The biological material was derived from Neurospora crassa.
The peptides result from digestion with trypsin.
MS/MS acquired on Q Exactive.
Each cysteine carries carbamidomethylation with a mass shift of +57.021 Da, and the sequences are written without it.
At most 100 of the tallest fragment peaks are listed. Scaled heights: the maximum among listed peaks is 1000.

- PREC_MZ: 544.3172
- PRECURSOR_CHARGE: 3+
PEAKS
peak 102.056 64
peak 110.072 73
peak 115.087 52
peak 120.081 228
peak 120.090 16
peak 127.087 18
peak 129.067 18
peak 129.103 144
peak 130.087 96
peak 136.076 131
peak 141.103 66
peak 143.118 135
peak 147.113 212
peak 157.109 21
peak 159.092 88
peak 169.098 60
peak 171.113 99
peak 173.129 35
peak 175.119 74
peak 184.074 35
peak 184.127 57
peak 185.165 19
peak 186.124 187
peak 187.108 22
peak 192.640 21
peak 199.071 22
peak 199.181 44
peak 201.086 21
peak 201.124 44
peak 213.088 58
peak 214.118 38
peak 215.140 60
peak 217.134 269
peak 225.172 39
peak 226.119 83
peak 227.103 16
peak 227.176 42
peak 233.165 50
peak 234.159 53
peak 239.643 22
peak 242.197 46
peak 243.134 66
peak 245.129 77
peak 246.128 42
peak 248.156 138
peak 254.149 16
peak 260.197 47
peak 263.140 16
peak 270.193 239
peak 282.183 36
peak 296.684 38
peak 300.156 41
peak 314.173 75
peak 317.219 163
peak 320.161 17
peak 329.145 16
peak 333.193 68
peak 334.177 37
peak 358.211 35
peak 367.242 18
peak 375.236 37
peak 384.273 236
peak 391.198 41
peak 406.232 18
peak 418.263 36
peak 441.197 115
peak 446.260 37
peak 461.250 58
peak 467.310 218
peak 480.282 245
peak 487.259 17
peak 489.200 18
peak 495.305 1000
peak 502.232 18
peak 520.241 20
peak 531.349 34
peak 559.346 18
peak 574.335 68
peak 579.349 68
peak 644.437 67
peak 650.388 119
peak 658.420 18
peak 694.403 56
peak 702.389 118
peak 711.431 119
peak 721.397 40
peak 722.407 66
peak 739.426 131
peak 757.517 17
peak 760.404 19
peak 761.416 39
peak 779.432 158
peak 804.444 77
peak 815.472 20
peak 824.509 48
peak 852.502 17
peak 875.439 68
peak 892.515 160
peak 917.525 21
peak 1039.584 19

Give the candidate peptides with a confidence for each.
1. RIPQPFLEAVYGIK 99%

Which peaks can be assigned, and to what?
102.056: imm E; 120.081: imm F; 127.087: b2-NH3++; 129.103: y1-H2O; 130.087: y1-NH3; 136.076: imm Y; 143.118: int. AV-CO; 147.113: y1; 171.113: int. AV; 175.119: b3-H2O++; 184.127: b3++; 201.086: int. EA; 215.140: int. LE-CO; 217.134: int. PF-CO; 226.119: int. PQ; 239.643: b4-NH3++; 242.197: a2; 243.134: int. LE; 245.129: int. PF; 248.156: b4++; 260.197: y2; 263.140: int. VY; 270.193: b2; 296.684: b5++; 300.156: int. EAV; 314.173: int. LEA; 317.219: y3; 320.161: int. VYG; 334.177: int. AVY; 358.211: int. PFL; 367.242: b3; 391.198: int. AVYG; 467.310: a4; 480.282: y4; 487.259: int. PFLE; 495.305: b4; 579.349: y5; 650.388: y6; 711.431: a6; 739.426: b6; 761.416: y7-H2O; 779.432: y7; 852.502: b7; 892.515: y8; 1039.584: y9

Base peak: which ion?
Peak at m/z 495.305, assigned b4: the first 4 residues (RIPQ), charge 1+.

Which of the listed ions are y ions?
y1, y2, y3, y4, y5, y6, y7, y8 and y9.